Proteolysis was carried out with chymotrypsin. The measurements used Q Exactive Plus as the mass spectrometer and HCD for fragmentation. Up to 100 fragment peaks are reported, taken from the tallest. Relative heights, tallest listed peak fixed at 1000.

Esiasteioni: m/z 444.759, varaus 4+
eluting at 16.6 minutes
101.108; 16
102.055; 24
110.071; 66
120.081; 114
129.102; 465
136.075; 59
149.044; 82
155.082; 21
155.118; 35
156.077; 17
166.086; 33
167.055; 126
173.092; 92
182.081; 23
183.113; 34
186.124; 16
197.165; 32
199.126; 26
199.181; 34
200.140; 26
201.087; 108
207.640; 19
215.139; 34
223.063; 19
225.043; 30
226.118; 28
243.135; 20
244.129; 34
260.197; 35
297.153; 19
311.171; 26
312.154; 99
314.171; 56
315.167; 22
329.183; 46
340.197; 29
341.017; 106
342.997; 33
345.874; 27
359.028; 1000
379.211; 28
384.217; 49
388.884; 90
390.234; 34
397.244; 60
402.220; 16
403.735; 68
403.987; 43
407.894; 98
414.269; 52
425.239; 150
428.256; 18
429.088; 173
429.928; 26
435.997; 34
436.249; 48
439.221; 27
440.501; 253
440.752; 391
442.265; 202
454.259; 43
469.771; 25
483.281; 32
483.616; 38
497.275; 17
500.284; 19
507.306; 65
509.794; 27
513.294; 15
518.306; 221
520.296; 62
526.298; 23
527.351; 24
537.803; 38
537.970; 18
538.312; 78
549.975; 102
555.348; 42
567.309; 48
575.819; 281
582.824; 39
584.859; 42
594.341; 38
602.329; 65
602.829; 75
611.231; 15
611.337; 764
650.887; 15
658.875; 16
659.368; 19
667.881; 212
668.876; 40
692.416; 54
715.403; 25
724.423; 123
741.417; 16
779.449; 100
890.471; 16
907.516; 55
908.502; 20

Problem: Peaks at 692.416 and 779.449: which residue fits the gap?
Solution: The difference is 87.033, which corresponds to serine (S), residue mass 87.032.

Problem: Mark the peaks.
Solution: a1 (101.108), Imm-E (102.055), Imm-F (120.081), y1 (166.086), internal-AE-CO (173.092), b2-NH3 (183.113), internal-GK (186.124), b2 (200.140), internal-AE (201.087), internal-EI-CO (215.139), internal-EI (243.135), internal-DK (244.129), b3-H2O (311.171), b3-NH3 (312.154), internal-AEI (314.171), internal-ADK (315.167), b3 (329.183), y9+++ (345.874), y3 (379.211), y10+++ (384.217), y7++ (390.234), y11+++ (407.894), a4 (414.269), b4-NH3 (425.239), precursor-NH3++++ (440.501), precursor-NH3++++ isotope (440.752), b4 (442.265), y8++ (454.259), y13+++ (483.281), y13+++ isotope (483.616), y4 (507.306), y9-NH3++ (509.794), y9++ (518.306), y14+++ (526.298), a5 (527.351), y15+++ (549.975), b5 (555.348), y10-NH3++ (567.309), y10++ (575.819), y11-H2O++ (602.329), y11-NH3++ (602.829), y11++ (611.337), y12-H2O++ (658.875), y12-NH3++ (659.368), y12++ (667.881), y6 (692.416), y13++ (724.423), b7 (741.417), y7 (779.449), y8-NH3 (890.471), y8 (907.516)

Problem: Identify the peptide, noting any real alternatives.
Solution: KAEIIADKQSGKKRGF (prob. 99%)

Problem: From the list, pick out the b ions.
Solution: b2, b3, b4, b5 and b7.